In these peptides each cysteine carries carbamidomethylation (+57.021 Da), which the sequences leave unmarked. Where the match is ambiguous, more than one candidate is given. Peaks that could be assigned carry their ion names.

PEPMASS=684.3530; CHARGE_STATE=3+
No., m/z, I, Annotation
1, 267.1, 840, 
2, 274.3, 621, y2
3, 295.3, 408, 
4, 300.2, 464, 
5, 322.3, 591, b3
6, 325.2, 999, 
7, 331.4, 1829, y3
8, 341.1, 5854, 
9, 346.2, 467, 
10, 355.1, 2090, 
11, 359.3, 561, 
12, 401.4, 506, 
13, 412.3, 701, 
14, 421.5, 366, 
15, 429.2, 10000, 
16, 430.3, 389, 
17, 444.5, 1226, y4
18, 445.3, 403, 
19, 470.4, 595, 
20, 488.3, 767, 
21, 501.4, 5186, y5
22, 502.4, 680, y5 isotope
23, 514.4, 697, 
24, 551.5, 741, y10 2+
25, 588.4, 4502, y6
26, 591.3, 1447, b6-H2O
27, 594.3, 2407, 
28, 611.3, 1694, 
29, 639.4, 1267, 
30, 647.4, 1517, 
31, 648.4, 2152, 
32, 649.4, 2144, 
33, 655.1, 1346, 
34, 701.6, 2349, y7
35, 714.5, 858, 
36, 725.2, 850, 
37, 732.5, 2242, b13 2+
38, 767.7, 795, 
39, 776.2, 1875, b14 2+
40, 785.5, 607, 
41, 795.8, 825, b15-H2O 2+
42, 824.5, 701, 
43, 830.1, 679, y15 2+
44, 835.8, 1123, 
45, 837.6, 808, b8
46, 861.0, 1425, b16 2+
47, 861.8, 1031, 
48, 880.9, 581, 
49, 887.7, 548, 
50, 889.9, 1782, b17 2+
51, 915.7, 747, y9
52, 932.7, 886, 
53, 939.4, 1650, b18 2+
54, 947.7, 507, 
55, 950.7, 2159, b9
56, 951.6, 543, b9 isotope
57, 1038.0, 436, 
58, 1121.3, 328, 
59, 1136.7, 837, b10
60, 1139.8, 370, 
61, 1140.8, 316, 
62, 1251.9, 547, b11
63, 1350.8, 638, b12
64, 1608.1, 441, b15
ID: GTYASEEVIWDVLSGIGVR, secure, 99%
Molecular formula: C92H143N23O30; Precursor error: +0.0 ppm; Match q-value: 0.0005; Organism: Homo sapiens; Measured neutral mass: 2050.037 Da; Residues the ladder does not order: G1-Y3, S5-V8

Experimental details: Organism of origin: Homo sapiens. Recorded for this sample: strain: MDA-MB-231; material: cells; extract: avidin pulldown of biotinylated proteins. The proteins underwent trypsin digestion. For these measurements the instrument was LTQ Orbitrap Velos. Low-resolution MS/MS; allow 0.5 m/z on fragment masses.